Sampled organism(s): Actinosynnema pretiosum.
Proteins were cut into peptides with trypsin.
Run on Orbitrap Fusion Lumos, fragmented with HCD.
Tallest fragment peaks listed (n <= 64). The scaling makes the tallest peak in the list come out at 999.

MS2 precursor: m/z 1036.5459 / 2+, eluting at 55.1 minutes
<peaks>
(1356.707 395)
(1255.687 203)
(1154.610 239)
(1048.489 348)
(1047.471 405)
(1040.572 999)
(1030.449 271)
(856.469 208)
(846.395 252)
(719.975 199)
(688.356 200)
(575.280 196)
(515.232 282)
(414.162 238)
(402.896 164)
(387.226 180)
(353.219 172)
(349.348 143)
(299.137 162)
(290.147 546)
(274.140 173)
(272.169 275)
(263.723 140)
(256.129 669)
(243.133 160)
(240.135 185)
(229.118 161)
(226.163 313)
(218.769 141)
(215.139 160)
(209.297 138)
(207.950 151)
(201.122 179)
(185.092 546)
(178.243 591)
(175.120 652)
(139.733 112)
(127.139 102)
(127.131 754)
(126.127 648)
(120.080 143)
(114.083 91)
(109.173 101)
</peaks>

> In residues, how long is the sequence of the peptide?
Residue count: 20.

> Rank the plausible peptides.
TTALESITTNPAAILGLDDR
Estimated probability: 99%
Competing matches: none

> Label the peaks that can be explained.
mz,ion
175.120,y1
185.092,b2-H2O
201.122,int. SI
215.139,int. IT
229.118,int. LD
240.135,int. PAA
243.133,int. LE
256.129,b3-H2O
274.140,b3
290.147,y2
353.219,int. PAAI
387.226,b4
575.280,y5
688.356,y6
1040.572,y10
1154.610,y11
1255.687,y12
1356.707,y13